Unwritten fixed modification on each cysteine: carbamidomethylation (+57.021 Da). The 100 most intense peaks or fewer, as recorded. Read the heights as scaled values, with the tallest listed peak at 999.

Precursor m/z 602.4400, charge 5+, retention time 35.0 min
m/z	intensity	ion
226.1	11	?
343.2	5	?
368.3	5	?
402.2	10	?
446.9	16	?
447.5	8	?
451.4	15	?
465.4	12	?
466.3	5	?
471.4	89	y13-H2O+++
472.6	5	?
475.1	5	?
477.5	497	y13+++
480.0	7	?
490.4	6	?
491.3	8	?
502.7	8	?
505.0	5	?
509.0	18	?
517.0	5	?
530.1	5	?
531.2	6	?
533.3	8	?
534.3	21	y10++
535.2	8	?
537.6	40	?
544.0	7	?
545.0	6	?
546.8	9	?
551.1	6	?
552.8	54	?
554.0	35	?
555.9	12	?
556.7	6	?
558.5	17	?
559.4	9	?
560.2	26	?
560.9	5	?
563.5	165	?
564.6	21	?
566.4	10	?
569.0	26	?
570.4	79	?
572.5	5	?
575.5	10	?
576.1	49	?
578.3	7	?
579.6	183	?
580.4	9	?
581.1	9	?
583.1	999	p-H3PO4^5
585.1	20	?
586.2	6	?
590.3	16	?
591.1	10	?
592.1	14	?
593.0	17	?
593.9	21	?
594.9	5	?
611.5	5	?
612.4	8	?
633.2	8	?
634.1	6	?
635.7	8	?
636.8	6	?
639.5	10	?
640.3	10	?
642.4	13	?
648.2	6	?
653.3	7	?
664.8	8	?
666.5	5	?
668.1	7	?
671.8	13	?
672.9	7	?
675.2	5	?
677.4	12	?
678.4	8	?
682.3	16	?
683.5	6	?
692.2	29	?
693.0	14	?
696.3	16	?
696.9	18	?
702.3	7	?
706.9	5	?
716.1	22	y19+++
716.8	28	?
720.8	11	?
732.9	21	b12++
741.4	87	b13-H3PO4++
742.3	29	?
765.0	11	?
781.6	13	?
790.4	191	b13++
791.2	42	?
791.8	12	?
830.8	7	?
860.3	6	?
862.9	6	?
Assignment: KGS(ph)LDS(ph)DNDDEKDPQHSSNATHHADK, doubtful; or KGS(ph)LDSDNDDEKDPQHS(ph)SNATHHADK, doubtful; or KGS(ph)LDSDNDDEKDPQHSS(ph)NATHHADK, doubtful; or KGSLDS(ph)DNDDEKDPQHS(ph)SNATHHADK, doubtful

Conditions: Sample from Mus musculus. Sample conditions: material: hippocampus; time: 9 months of age; extract: TiO2-enriched phosphopeptides. Proteins were subjected to digestion with trypsin. Tandem mass spectra were obtained on LTQ Orbitrap Elite by means of CID fragmentation. MS2 resolution: low (0.5 m/z tolerance).